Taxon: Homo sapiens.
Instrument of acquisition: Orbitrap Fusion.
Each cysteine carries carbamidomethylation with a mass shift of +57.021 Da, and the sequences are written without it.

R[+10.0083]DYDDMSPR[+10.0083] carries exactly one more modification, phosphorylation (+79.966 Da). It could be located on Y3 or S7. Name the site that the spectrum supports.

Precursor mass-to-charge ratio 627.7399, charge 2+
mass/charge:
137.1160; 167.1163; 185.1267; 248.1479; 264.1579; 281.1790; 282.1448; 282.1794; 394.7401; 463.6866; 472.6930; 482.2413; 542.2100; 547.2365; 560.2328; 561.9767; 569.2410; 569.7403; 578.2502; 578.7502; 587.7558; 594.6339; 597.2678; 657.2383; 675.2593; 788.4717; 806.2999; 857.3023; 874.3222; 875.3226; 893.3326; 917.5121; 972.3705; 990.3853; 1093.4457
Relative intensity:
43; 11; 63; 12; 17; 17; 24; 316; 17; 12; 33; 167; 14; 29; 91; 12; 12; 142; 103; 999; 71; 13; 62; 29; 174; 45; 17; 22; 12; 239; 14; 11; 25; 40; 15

Judged by b4 at 560.2328, b5 at 675.2593 and b6 at 806.2999, the fit is to S7 and not to Y3. The modification lies on S7, hence R[+10.0083]DYDDMS[+79.9663]PR[+10.0083].

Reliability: 0.99
Assignments: 167.12: y1-H2O, 185.13: y1, 282.14: b2, 282.18: y2, 482.24: y4-H3PO4, 560.23: b4, 578.75: precursor-H3PO4++, 597.27: y5-H3PO4, 675.26: b5, 806.30: b6, 875.32: b7-H3PO4, 972.37: b8-H3PO4, 990.39: y8-H3PO4